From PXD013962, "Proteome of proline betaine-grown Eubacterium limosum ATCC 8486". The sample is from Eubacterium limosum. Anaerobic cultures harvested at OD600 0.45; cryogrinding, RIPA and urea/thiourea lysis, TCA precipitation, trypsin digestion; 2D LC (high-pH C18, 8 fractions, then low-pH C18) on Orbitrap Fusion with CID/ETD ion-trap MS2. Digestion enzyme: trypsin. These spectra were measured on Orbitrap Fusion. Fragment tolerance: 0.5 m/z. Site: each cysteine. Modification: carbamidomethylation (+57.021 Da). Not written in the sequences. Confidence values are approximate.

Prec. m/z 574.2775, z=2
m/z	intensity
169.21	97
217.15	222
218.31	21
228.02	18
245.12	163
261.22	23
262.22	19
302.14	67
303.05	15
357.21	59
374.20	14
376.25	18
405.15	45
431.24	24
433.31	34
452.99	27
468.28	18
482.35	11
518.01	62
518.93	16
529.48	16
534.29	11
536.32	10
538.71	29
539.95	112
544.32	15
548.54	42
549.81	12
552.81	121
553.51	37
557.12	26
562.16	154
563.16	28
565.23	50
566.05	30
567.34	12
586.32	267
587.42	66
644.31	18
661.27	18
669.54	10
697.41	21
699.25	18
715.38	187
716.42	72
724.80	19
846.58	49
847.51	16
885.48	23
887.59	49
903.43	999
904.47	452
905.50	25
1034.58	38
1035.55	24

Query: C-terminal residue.
Lysine (K).

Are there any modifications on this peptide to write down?
Nope.

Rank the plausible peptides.
IMGMEPIDGGK
ID confidence: 99%
Lower-ranked matches: nothing close

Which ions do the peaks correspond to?
217.15 [a(2)]; 245.12 [b(2)]; 261.22 [y(3)]; 302.14 [b(3)]; 405.15 [a(4)]; 433.31 [b(4)]; 518.01 [y(10)²⁺]; 562.16 [b(5)]; 563.16 [b(5) isotope]; 565.23 [p-H2O²⁺]; 586.32 [y(6)]; 587.42 [y(6) isotope]; 697.41 [y(7)-H2O]; 715.38 [y(7)]; 716.42 [y(7) isotope]; 846.58 [y(8)]; 847.51 [y(8) isotope]; 885.48 [y(9)-H2O]; 887.59 [b(8)]; 903.43 [y(9)]; 904.47 [y(9) isotope]; 1034.58 [y(10)]; 1035.55 [y(10) isotope]

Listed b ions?
b2, b3, b4, b5 and b8.